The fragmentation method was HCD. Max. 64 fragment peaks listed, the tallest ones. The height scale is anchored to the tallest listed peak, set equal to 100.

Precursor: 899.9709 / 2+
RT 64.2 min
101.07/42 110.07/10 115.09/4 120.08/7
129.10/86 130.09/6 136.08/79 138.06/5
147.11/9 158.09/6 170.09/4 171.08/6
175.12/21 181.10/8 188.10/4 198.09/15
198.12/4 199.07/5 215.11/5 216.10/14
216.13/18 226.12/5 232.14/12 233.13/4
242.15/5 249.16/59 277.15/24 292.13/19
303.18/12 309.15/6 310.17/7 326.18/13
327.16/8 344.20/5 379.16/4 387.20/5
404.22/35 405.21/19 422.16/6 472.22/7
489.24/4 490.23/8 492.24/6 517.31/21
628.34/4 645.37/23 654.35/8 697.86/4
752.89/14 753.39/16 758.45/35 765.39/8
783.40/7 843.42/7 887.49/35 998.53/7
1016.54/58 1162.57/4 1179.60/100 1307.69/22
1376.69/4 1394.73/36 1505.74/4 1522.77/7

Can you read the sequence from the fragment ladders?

Precursor m/z 899.9709, charge 2+, neutral mass 1797.927 Da.

The y ladder begins at 19.018 (water plus a proton) and is read from the C-terminus:
y1 175.12: +156.10 = R
y2 232.14: +57.02 = G
y3 303.18: +71.04 = A
y4 404.22: +101.04 = T
y5 517.31: +113.09 = L/I
y6 645.37: +128.06 = Q
y7 758.45: +113.08 = L/I
y8 887.49: +129.04 = E
y9 1016.54: +129.05 = E
y10 1179.60: +163.06 = Y
y11 1307.69: +128.09 = K
y12 1394.73: +87.04 = S
y13 1522.77: +128.04 = Q
What is left from the last y ion to MH+: 276.16 = a mass that would fit L/I + Y

The b series goes from the N-terminus, and its starting value is a proton (1.007):
b2 277.15: +276.14 = a mass that would fit L/I + Y
b3 405.21: +128.06 = Q
b4 492.24: +87.03 = S
b6 783.40: +291.16 = a mass that would fit K + Y

Putting the steps together: {276.14}QSKYEELQLTAGR. This is not a full sequence. Leu and Ile weigh the same, so both are written L.

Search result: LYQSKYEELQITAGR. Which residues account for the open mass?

The gap of 276.14 is LY, calculated 276.147.
Its calculated mass is 1797.926 Da, and the precursor gives 1797.927.

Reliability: secure
Explained peaks: 1179.60 is y10, 136.08 is immonium Y, 249.16 is a2, 1016.54 is y9, 101.07 is immonium Q, 1394.73 is y12, 887.49 is y8, 404.22 is y4, 758.45 is y7, 277.15 is b2, 645.37 is y6, 1307.69 is y11, 517.31 is y5, 175.12 is y1, 292.13 is int YQ, 405.21 is b3, 216.13 is int SK, 753.39 is y13-NH3++, 198.09 is int QS-H2O, 216.10 is int QS, 752.89 is y13-H2O++, 232.14 is y2, 303.18 is y3, 765.39 is b6-H2O, 654.35 is y11++, 998.53 is y9-H2O, 783.40 is b6, 1522.77 is y13, 158.09 is y1-NH3, 492.24 is b4, 422.16 is int YEE, 215.11 is y2-NH3, 242.15 is int LQ, 387.20 is b3-H2O, 379.16 is int YQS, 697.86 is y12++, 1505.74 is y13-NH3, 198.12 is int SK-H2O, 1162.57 is y10-NH3, 628.34 is y6-NH3, 188.10 is int QS-CO